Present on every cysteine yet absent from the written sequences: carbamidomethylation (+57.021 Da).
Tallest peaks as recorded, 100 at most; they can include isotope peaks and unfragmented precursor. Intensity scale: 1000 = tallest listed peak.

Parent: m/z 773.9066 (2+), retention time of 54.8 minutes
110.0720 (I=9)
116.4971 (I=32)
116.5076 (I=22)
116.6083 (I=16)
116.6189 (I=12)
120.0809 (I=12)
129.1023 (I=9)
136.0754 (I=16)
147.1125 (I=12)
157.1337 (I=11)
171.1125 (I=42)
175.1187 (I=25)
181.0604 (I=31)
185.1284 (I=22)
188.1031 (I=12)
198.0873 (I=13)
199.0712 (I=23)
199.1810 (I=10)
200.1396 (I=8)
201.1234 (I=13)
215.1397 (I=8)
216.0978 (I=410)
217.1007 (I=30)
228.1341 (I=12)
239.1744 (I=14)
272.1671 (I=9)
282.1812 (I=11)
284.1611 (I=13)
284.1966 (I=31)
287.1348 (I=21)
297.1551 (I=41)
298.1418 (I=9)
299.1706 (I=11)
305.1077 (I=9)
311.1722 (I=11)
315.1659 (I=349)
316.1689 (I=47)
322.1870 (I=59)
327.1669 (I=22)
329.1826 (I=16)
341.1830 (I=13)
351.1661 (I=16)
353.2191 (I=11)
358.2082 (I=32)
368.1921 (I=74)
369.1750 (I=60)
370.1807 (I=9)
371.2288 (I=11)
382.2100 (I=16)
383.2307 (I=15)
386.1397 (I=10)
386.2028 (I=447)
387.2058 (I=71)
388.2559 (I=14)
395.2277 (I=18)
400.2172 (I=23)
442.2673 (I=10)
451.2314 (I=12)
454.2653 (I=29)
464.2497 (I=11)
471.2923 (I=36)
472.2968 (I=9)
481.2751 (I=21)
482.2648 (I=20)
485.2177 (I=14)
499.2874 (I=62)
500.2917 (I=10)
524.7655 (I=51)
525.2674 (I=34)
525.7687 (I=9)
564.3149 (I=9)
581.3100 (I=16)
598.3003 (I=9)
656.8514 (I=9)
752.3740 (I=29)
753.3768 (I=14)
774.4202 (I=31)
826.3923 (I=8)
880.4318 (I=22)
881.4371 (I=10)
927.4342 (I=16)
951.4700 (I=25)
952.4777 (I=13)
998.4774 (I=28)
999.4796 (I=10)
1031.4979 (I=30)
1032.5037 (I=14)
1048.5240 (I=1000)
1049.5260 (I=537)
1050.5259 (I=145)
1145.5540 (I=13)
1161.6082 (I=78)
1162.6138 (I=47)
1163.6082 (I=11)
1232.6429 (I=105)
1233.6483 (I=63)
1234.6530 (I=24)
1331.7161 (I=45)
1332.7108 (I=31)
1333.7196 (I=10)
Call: SQVAIPAQGMIEFR (99%)
Modifications: none
Monoisotopic mass: 1545.7973 Da
Matched intensity: 88%
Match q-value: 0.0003
Protein match: Transcriptional activator protein Pur-alpha (PSYICH_LOCUS11901, A0A9P0D099)
Residues: 152-165
Taxon: Psylliodes chrysocephalus
Annotation:
ion	m/z
Imm-F	120.0809
int. AI-CO	157.1337
int. VA	171.1125
y1	175.1187
int. AI	185.1284
a2	188.1031
b2-H2O	198.0873
b2-NH3	199.0712
int. QV-CO	200.1396
b2	216.0978
b2 M+1	217.1007
int. QV	228.1341
int. AIP	282.1812
int. VAI	284.1966
b3-H2O	297.1551
b3-NH3	298.1418
int. QVA	299.1706
b3	315.1659
b3 M+1	316.1689
y2	322.1870
int. AIPA	353.2191
a4	358.2082
b4-H2O	368.1921
b4-NH3	369.1750
b4-NH3 M+1	370.1807
b4	386.2028
b4 M+1	387.2058
y3	451.2314
a5	471.2923
a5 M+1	472.2968
b5-H2O	481.2751
b5-NH3	482.2648
int. PAQGM	485.2177
b5	499.2874
b5 M+1	500.2917
y9++	524.7655
y9++ M+1	525.2674
y9++ M+2	525.7687
y4	564.3149
y10++	581.3100
int. PAQGMI	598.3003
y6	752.3740
y6 M+1	753.3768
y7	880.4318
y7 M+1	881.4371
y8	951.4700
y8 M+1	952.4777
y9-NH3	1031.4979
y9-NH3 M+1	1032.5037
y9	1048.5240
y9 M+1	1049.5260
y9 M+2	1050.5259
y10	1161.6082
y10 M+1	1162.6138
y10 M+2	1163.6082
y11	1232.6429
y11 M+1	1233.6483
y11 M+2	1234.6530
y12	1331.7161
y12 M+1	1332.7108
y12 M+2	1333.7196

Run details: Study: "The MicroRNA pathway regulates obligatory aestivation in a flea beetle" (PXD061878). The sample was obtained from Psylliodes chrysocephalus. Sample conditions: material: whole body, adult females (pool of 4). Proteolysis was carried out with trypsin. How were the spectra acquired? On Q Exactive, using HCD.